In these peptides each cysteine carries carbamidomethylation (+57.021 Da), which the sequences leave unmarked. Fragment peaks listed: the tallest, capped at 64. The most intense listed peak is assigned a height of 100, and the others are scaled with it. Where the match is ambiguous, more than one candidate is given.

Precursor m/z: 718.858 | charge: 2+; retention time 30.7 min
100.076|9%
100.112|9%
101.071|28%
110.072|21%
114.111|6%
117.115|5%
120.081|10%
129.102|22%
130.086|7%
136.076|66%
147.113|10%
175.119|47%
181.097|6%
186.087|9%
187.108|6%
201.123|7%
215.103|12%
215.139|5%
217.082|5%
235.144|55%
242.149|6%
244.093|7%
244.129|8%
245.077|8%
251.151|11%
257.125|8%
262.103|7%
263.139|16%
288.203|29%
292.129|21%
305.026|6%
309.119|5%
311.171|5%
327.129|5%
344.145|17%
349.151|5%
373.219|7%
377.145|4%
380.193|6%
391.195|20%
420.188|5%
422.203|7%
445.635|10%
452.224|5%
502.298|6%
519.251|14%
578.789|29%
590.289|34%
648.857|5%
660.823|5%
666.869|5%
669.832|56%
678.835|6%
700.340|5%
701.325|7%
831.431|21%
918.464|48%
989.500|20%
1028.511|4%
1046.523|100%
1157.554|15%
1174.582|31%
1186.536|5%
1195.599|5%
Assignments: Q immonium (101.071) | Y immonium (136.076) | y1 (175.119) | internal QG (186.087) | internal SL (201.123) | internal TD (217.082) | a2 (235.144) | internal LQ (242.149) | internal QGA (257.125) | b2 (263.139) | internal YQ (292.129) | internal YQG (349.151) | b3 (391.195) | internal YQGA (420.188) | b5 (519.251) | y11-H2O++ (578.789) | y5 (590.289) | y6-H2O (700.340) | y6-NH3 (701.325) | y7 (831.431) | b9 (918.464) | y9 (989.500) | b10-H2O (1028.511) | b10 (1046.523) | y11-NH3 (1157.554) | y11 (1174.582)
Best match: VYQGASLQAQTDR
Posterior probability: 99%
Formula: C60H97N19O22 | Calculated monoisotopic mass: 1435.7056 Da | Share of listed intensity explained: 63% | Bonds covered: 9 of 12 | Source protein: Neurogenic locus notch homolog protein 2 (NOTCH2, Q04721) | Protein's organism: Homo sapiens | Measured neutral mass: 1435.701 Da | Residues whose order the peaks leave open: V1-Y2, L7-Q8, T11-D12

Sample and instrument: Organism of origin: Homo sapiens. Recorded for this sample: material: kidney tissue; method: LC-MS/MS, Q Exactive HF. Fragmentation type: HCD.